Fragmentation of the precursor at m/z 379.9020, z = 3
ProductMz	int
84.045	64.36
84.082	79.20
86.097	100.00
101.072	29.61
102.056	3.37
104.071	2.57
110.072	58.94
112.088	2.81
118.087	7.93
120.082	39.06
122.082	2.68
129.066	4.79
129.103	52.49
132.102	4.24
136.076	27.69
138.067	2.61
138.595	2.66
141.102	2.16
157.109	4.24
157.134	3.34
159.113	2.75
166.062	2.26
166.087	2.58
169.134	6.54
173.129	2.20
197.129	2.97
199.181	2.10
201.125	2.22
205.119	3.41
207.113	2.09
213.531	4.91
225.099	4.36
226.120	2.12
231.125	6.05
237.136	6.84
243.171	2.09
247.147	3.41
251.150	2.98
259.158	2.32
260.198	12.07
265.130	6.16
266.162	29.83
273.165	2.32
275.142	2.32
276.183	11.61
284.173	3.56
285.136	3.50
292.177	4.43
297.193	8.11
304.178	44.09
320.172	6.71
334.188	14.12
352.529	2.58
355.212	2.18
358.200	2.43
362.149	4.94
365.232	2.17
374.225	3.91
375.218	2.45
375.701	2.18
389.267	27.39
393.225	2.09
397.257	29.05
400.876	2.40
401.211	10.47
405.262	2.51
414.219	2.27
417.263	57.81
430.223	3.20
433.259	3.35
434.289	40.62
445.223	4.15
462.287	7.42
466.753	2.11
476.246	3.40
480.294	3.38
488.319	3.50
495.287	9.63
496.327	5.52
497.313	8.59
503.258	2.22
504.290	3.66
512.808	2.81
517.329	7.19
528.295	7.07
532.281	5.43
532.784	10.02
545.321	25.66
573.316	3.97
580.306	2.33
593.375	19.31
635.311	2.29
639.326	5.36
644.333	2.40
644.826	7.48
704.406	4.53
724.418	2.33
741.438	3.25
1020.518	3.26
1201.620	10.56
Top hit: RFLQPVHKI
P(correct): 0.99
Runners-up: none
Elemental formula: C54H88N16O11
Calculated monoisotopic mass: 1136.6818 Da
Explained intensity: 67%
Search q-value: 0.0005
From protein: Protein transport protein Sec23B (SEC23B, Q15437)
Position in protein: 230-238
Protein's organism: Homo sapiens
Neutral mass: 1136.684 Da
Peak labels: 84.045 (Q-NH3 immonium) | 84.082 (K-NH3 immonium) | 86.097 (L/I immonium) | 101.072 (Q immonium) | 110.072 (H immonium) | 112.088 (R-NH3 immonium) | 120.082 (F immonium) | 132.102 (y1) | 169.134 (PV-CO internal) | 197.129 (PV internal) | 226.120 (QP internal) | 237.136 (VH internal) | 243.171 (y2-NH3) | 260.198 (y2) | 266.162 (HK internal) | 273.165 (b4++) | 276.183 (a2) | 297.193 (y5++) | 304.178 (b2) | 334.188 (PVH internal) | 365.232 (VHK internal) | 374.225 (precursor-NH3+++) | 389.267 (a3) | 397.257 (y3) | 417.263 (b3) | 462.287 (PVHK internal) | 495.287 (b8-NH3++) | 496.327 (y4) | 517.329 (a4) | 528.295 (b4-NH3) | 545.321 (b4) | 593.375 (y5) | 704.406 (y6-NH3) | 724.418 (b6-NH3) | 741.438 (b6)

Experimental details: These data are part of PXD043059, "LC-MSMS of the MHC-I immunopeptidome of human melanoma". Biological source: Homo sapiens. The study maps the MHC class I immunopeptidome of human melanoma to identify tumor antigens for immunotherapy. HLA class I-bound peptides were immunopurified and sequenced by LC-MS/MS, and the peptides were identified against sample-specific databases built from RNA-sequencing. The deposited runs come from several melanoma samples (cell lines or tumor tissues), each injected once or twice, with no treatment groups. No protease step here; the peptides were measured undigested. Data were collected on orbitrap.